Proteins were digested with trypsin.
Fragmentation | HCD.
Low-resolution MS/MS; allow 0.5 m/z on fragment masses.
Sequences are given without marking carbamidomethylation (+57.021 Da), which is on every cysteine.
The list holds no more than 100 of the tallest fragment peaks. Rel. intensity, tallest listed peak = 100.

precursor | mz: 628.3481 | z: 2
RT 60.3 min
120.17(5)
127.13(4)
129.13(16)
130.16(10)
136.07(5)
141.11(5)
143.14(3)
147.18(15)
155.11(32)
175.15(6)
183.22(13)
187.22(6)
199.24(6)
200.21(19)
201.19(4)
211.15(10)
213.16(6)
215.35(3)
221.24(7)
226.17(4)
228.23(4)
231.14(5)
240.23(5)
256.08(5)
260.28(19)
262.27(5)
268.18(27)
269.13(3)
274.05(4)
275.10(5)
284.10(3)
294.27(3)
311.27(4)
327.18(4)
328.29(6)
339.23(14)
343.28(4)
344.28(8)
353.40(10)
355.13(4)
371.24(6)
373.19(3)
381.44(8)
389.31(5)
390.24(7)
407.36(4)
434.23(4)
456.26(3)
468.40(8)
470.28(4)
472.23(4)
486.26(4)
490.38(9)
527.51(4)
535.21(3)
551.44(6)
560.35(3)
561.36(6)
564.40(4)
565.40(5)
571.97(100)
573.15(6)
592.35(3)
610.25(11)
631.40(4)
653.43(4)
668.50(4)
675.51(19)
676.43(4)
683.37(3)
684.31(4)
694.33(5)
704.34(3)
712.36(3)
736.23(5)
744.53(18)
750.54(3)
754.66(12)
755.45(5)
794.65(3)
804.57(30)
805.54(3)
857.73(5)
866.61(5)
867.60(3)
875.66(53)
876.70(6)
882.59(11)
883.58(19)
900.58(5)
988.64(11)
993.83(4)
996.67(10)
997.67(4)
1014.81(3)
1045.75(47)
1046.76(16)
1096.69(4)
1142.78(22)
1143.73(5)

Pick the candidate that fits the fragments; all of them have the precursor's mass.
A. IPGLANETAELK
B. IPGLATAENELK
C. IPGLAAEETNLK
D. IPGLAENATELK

Result: D, IPGLAENATELK. Matches (b and y ions) = 15 for A, 14 for B, 13 for C and 17 for D.

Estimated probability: 0.99
Interpreted peaks: {"y1": 147.18, "y2": 260.28, "y3": 389.31, "y4": 490.38, "y5": 561.36, "y6": 675.51, "y7": 804.57, "y8": 875.66, "y9": 988.64, "y10": 1045.75, "y11": 1142.78, "y11++": 571.97, "b2": 211.15, "b3": 268.18, "b4": 381.44, "b9": 867.60, "b10": 996.67, "a2": 183.22, "a3": 240.23, "a4": 353.40, "y6 M+1": 676.43, "y7 M+1": 805.54, "y8 M+1": 876.70, "b10 M+1": 997.67, "y10 M+1": 1046.76, "y11 M+1": 1143.73}